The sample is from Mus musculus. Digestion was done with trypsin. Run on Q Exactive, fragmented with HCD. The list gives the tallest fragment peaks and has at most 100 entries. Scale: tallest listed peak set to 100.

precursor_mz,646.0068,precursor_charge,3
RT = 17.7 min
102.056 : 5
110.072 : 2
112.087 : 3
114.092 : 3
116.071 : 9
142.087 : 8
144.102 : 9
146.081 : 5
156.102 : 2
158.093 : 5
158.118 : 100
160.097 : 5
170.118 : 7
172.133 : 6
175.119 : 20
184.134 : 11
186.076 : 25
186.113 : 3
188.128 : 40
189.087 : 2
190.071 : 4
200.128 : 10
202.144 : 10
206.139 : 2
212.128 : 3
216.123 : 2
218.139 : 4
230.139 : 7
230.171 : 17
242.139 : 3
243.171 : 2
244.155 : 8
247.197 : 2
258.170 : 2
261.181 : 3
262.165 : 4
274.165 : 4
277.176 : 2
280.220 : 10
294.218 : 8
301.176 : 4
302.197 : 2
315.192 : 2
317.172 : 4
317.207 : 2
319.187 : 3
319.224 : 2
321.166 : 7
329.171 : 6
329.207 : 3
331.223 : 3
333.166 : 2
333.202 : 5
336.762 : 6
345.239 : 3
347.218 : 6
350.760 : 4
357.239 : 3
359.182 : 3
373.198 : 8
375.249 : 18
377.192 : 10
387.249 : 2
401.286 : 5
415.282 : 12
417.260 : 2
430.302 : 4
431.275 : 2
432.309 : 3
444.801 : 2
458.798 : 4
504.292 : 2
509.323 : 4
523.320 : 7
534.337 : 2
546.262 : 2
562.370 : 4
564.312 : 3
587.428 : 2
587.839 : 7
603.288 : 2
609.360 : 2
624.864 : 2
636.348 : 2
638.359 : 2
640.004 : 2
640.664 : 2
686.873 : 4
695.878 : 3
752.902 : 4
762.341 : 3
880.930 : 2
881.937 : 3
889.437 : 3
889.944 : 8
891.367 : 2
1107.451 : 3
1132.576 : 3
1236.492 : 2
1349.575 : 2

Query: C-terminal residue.
Residue: arginine (R).

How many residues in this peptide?
It contains 12 residues.

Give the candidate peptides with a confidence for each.
1. (+229.16)-K(+229.16)IESEEDTNQER - confident

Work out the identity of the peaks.
102.056 is Imm-E | 112.087 is Imm-R-NH3 | 158.093 is y1-NH3+ | 175.119 is y1+ | 230.171 is tag ion | 294.218 is b1++ | 350.760 is b2++ | 415.282 is b3++ | 458.798 is b4++ | 523.320 is b5++ | 546.262 is y4+ | 587.428 is b1+ | 587.839 is b6++ | 636.348 is b7-H2O++ | 640.004 is prec-H2O+++ | 686.873 is b8-H2O++ | 695.878 is b8++ | 752.902 is b9++ | 762.341 is y6+ | 1107.451 is y9+ | 1236.492 is y10+ | 1349.575 is y11+

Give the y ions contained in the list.
y1, y4, y6, y9, y10 and y11.

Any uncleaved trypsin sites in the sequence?
Count: 1. Location: after K1.

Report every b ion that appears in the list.
b1, b2, b3, b4, b5, b6, b8 and b9.

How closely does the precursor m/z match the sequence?
The computed m/z is 646.0056; the error is therefore +1.8 ppm.